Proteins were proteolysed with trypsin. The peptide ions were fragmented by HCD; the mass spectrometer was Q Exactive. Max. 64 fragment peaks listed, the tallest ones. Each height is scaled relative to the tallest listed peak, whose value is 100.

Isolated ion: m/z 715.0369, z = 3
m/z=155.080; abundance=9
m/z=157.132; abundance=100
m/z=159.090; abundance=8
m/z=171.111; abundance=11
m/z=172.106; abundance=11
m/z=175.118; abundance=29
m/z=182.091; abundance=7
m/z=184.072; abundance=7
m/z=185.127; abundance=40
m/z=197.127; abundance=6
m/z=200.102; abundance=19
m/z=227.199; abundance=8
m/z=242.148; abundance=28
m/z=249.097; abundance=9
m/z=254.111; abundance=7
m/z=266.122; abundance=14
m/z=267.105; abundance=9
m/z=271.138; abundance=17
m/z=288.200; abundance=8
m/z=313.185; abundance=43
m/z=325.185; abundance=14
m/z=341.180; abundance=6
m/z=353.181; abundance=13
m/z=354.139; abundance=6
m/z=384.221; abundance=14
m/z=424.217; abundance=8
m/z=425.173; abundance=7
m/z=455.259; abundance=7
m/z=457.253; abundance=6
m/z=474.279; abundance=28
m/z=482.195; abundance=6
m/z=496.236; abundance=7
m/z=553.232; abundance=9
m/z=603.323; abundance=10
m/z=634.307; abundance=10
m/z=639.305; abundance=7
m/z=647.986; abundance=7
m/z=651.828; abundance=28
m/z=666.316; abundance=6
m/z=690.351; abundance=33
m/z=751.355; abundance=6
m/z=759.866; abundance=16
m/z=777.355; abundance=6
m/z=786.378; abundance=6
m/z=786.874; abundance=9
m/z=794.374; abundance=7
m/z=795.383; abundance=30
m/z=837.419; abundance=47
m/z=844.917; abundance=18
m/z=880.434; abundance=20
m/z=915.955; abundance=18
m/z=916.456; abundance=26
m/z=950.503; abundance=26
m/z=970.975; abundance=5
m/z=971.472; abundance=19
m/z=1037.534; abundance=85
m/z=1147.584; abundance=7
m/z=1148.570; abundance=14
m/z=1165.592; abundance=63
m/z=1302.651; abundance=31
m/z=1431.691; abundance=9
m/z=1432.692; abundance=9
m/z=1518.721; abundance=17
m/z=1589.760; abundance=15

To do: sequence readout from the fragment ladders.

The uncharged mass of the precursor at m/z 715.0369 (3+) is 2142.089 Da.

y ladder (C-terminus first), start = water + proton (19.018):
y1 175.118: +156.100 = R
y2 288.200: +113.082 = L/I
y3 474.279: +186.079 = W
y4 603.323: +129.044 = E
y5 690.351: +87.028 = S
y6 837.419: +147.068 = F
y7 950.503: +113.084 = L/I
y8 1037.534: +87.031 = S
y9 1165.592: +128.058 = Q
y10 1302.651: +137.059 = H
y11 1431.691: +129.040 = E
y12 1518.721: +87.030 = S
y13 1589.760: +71.039 = A
MH+ minus the last y ion: 553.34 = an unassigned stretch

From the N-terminus, the b series, with one proton (1.007) as its origin:
b2 185.127: +184.120 = a gap that may be A + L/I (this step gives no order)
b3 313.185: +128.058 = Q
b4 384.221: +71.036 = A
b5 455.259: +71.038 = A

Joining the ladders at b 455.259 and y 1589.760: 99.08 = V

Partial sequence: [184.120 Da]QAAVASEHQSLFSEWLR. L stands for leucine or isoleucine, which have the same mass.

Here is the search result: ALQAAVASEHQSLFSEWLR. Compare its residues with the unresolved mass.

184.120 = AL (calculated 184.121)
Peptide mass: 2142.086 Da (calculated).

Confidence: secure, 99%
Explained peaks: y1 at 175.118, y2 at 288.200, y3 at 474.279, y4 at 603.323, y5 at 690.351, y6 at 837.419, y7 at 950.503, y8 at 1037.534, y9 at 1165.592, y10 at 1302.651, y10^2 at 651.828, y11 at 1431.691, y12 at 1518.721, y12^2 at 759.866, y13 at 1589.760, y13^2 at 795.383, y14^2 at 844.917, y15^2 at 880.434, y16^2 at 915.955, b2 at 185.127, b3 at 313.185, b4 at 384.221, b5 at 455.259, y3-NH3 at 457.253, y9-H2O at 1147.584, y9-NH3 at 1148.570, y12-NH3^2 at 751.355, y13-H2O^2 at 786.378, y13-NH3^2 at 786.874, y17-H2O^2 at 970.975, y17-NH3^2 at 971.472, a2 at 157.132, int. AV at 171.111, int. QA-CO at 172.106, int. QA at 200.102, int. LQ at 242.148, int. EH-H2O at 249.097, int. HQ at 266.122, int. EH at 267.105, int. QAA at 271.138, int. SEH at 354.139, int. ASEH at 425.173, int. SEHQ at 482.195, immonium W at 159.090, y16^2 iso1 at 916.456, y11 iso1 at 1432.692